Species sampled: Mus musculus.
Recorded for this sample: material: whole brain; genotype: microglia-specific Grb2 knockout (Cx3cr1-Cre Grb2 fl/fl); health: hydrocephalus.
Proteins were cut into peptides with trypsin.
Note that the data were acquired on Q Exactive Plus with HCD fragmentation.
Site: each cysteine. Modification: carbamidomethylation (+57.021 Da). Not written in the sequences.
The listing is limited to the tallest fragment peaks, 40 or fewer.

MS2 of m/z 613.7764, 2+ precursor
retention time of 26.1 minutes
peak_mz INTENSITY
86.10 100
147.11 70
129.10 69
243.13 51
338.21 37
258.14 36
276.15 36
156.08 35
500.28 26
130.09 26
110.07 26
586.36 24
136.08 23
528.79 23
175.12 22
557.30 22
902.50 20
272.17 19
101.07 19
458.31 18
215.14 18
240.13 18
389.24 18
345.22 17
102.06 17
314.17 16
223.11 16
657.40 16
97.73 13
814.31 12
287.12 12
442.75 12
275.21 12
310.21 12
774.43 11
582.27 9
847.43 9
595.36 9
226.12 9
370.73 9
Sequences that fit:
1. LEAVSHTSDMH, probability 99%
PTMs: none | Molecular formula: C50H79N15O19S | Calculated mass: 1225.5397 Da | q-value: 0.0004 | Protein: Adenylyl cyclase-associated protein 1 (Cap1, P40124) | Protein positions: 18-28 | Cleavage: one end was not made by the enzyme | Order taken from the database: L1-E2, H6-D9
Matched peaks:
ion	m/z
y1	156.08
y2	287.12
y7	814.31
b2	243.13
b3	314.17
b5	500.28
a2	215.14
int. AVS-H2O	240.13
int. AVS	258.14
Imm-L/I	86.10
Imm-E	102.06
Imm-H	110.07